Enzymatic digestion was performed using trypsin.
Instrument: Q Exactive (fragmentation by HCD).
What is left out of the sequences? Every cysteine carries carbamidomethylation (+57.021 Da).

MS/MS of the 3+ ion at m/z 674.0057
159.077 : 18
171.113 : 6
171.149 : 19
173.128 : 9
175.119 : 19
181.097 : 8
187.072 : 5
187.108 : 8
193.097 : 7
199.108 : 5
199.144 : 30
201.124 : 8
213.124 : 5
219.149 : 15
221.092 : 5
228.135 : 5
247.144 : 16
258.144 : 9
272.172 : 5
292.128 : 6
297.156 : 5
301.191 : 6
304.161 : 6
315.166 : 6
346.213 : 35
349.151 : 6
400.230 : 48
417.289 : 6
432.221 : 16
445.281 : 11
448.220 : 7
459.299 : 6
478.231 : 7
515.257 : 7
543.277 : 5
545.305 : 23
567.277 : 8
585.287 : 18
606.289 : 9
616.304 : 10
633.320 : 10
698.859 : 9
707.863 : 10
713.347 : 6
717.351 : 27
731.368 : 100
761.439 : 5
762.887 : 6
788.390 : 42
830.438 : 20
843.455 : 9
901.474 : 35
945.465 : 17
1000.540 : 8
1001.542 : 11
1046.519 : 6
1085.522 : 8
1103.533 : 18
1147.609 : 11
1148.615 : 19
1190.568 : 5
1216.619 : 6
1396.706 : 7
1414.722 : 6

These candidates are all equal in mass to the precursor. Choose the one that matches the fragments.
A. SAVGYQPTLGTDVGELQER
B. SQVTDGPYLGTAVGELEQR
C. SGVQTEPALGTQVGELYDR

The answer is A. Series b and y, matched ions: 18 for A, 8 for B and 1 for C.

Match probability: 99%
Fragment annotation: 731.368 (y6), 545.305 (y4), 830.438 (y7), 175.119 (y1), 585.287 (int. PTLGTD), 159.077 (b2), 1103.533 (y10), 945.465 (y8), 432.221 (y3), 707.863 (y13++), 698.859 (y13-H2O++), 606.289 (b6), 258.144 (b3), 1085.522 (y10-H2O), 181.097 (int. PT-H2O), 1396.706 (y13-H2O), 478.231 (b5), 448.220 (int. VGYQ), 193.097 (int. GY-CO), 1046.519 (y9), 1216.619 (y11), 315.166 (b4), 762.887 (y14-H2O++), 171.113 (int. AV), 292.128 (int. YQ), 304.161 (y2), 349.151 (int. GYQ), 1414.722 (y13), 228.135 (int. AVG), 221.092 (int. GY), 297.156 (b4-H2O), 187.072 (int. GE), 199.108 (int. PT), 1190.568 (b12)